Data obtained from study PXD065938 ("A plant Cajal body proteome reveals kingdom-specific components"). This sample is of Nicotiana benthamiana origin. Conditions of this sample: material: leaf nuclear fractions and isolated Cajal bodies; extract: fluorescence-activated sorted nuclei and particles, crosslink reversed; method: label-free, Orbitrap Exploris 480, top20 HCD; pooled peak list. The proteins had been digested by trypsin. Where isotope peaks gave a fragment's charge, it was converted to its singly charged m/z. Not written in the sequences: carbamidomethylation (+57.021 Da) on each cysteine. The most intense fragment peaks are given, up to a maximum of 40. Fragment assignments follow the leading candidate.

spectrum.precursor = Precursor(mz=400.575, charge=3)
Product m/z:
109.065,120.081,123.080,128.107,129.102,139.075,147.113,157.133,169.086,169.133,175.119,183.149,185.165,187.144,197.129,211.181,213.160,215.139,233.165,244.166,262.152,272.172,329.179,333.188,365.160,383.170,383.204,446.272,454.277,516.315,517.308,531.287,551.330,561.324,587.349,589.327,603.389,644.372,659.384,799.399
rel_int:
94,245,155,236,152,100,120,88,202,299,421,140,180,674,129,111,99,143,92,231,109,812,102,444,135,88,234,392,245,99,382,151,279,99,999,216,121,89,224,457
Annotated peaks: y1 +R (175.119), y2 +S (262.152), y3 +A (333.188), y4 +L (446.272), y5 +A (517.308), y7 +AA (659.384), b2 +VL (213.160), a2 (185.165), int(ATGV) (329.179)
Match: VLATGVAAALASR, almost certain
Modified residues: none; Molecular formula: C52H94N16O16; Bond coverage: 7 of 12; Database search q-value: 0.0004; Measured neutral mass: 1198.703 Da; Residues whose order the peaks leave open: V1-L2, A3-V6